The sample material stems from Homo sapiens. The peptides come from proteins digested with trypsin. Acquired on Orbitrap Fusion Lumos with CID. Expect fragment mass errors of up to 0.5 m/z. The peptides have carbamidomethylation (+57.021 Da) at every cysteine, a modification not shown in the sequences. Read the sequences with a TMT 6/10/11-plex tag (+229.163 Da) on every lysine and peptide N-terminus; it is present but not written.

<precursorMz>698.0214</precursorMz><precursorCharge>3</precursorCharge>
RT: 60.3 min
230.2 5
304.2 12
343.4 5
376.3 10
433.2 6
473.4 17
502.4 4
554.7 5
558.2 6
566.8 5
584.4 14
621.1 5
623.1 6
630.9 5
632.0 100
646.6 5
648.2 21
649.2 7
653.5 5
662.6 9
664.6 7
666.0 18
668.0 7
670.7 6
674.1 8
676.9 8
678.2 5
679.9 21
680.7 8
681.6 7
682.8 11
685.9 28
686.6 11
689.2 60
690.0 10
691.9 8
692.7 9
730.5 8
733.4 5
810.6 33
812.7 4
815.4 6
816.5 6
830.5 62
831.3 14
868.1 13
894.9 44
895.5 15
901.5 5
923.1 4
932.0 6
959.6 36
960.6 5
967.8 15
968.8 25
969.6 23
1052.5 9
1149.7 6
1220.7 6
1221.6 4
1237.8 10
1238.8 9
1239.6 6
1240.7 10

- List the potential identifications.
  QDLEDASNKAEEER (almost certain)

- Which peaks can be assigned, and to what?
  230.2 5 ?
304.2 12 y2
343.4 5 ?
376.3 10 ?
433.2 6 y3
473.4 17 b2
502.4 4 ?
554.7 5 ?
558.2 6 ?
566.8 5 ?
584.4 14 ?
621.1 5 ?
623.1 6 ?
630.9 5 ?
632.0 100 y9^2+
646.6 5 ?
648.2 21 ?
649.2 7 ?
653.5 5 ?
662.6 9 ?
664.6 7 ?
666.0 18 ?
668.0 7 ?
670.7 6 ?
674.1 8 ?
676.9 8 ?
678.2 5 ?
679.9 21 ?
680.7 8 ?
681.6 7 ?
682.8 11 ?
685.9 28 ?
686.6 11 ?
689.2 60 y10^2+
690.0 10 ?
691.9 8 ?
692.7 9 ?
730.5 8 b9^2+
733.4 5 ?
810.6 33 y12^2+
812.7 4 ?
815.4 6 ?
816.5 6 ?
830.5 62 b5 or b11^2+
831.3 14 ?
868.1 13 y13^2+
894.9 44 b12^2+
895.5 15 ?
901.5 5 b6
923.1 4 ?
932.0 6 ?
959.6 36 b13^2+
960.6 5 ?
967.8 15 ?
968.8 25 ?
969.6 23 ?
1052.5 9 ?
1149.7 6 ?
1220.7 6 ?
1221.6 4 ?
1237.8 10 ?
1238.8 9 ?
1239.6 6 ?
1240.7 10 ?

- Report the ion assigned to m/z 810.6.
  Ion: y12^2+. m/z: 810.6. Corresponds to the last 12 residues (LEDASNKAEEER), charge 2+.

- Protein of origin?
  GRIP and coiled-coil domain-containing protein 1 (GCC1, Q96CN9), residues 195 to 208.

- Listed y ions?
  y2, y3, y9, y10, y12 and y13.